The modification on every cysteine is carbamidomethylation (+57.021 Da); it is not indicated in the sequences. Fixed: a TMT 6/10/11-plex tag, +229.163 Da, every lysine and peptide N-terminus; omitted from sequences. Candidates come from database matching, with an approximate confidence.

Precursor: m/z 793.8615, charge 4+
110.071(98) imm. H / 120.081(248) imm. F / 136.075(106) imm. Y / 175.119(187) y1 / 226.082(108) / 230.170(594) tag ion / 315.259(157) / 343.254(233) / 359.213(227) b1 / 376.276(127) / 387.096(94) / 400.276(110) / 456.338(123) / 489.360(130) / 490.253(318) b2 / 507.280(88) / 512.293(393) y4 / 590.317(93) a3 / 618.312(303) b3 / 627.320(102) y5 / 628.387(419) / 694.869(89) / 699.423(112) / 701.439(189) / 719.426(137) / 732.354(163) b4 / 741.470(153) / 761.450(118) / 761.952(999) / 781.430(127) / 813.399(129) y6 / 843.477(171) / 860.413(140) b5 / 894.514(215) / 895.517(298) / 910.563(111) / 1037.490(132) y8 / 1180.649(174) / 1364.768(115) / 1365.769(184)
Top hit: EMQNQTFQDCYSGGFLSHWDHLSR
P(correct): 0.90
Modifications: only the fixed ones; Chemical formula: C135[13C]4H199N38[15N]O43S2; Calculated mass: 3171.4130 Da; Intensity explained: 40%; Backbone bonds with an ion: 10 of 23; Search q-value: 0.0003

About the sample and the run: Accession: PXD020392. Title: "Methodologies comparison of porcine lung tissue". The sample was obtained from Sus scrofa domesticus. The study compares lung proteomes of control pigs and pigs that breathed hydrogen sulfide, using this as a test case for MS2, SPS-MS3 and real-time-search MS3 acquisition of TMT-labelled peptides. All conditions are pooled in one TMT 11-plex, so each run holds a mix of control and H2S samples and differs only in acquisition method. Conditions of this sample: material: lung tissue; tmt mix: control and hydrogen sulfide inhalation lung samples; fraction: fraction 4. The peptides come from proteins digested with trypsin. Acquired on Orbitrap Fusion Lumos with HCD.